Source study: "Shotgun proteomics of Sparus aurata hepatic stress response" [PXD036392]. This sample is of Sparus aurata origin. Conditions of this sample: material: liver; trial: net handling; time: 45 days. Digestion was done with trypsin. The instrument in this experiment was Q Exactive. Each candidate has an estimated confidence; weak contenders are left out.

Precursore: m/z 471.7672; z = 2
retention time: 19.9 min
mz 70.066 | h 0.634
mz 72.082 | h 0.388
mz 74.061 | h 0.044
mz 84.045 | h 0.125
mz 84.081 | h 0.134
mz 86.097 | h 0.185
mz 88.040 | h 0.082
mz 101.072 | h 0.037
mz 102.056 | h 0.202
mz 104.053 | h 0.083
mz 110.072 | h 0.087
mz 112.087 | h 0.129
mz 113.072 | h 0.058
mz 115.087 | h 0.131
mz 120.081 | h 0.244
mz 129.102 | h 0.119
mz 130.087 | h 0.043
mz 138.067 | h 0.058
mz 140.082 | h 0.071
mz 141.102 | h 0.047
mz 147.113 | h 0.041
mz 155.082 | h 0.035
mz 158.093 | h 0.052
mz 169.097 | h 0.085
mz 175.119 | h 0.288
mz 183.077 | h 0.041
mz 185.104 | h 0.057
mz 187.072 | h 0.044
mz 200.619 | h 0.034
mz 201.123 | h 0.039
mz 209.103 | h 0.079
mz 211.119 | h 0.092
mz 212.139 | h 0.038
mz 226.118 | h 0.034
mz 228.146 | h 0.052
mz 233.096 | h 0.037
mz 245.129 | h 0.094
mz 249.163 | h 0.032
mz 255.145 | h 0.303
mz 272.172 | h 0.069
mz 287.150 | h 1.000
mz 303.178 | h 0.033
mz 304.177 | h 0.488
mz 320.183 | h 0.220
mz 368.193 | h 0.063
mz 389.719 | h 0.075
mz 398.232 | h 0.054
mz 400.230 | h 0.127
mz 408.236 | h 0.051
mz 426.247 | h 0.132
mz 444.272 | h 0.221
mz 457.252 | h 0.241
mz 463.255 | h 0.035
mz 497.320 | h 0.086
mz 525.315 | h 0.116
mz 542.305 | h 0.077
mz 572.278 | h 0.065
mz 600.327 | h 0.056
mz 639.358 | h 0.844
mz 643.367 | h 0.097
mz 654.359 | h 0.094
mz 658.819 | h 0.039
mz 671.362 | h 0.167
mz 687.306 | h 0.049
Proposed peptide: FRPAAGAPR (confident)
Calculated mass: 941.5195 Da | Share of listed intensity explained: 59% | Order not fixed by the main ion series: none
Marked peaks:
70.066	imm P
112.087	imm R-NH3
120.081	imm F
141.102	PA-CO internal
158.093	y_1-NH3+
169.097	PA internal
175.119	y_1+
200.619	y_4++
226.118	GAP internal
255.145	y_2-NH3+
272.172	y_2+
287.150	b_2-NH3+
304.177	b_2+
320.183	y_7++
368.193	PAAGA internal
389.719	y_8-NH3++
398.232	y_8++
400.230	y_4+
463.255	p-NH3++
542.305	y_6+
600.327	b_6+
639.358	y_7+
643.367	a_7+
671.362	b_7+
Probably mixed in: ARPTVEADDGPQR, charge 3, m/z 471.24; its peaks: b_2+ 228.146, y_2+ 303.178, b_4+ 426.247, y_4+ 457.252, b_5+ 525.315, y_5+ 572.278, b_6+ 654.359, y_6+ 687.306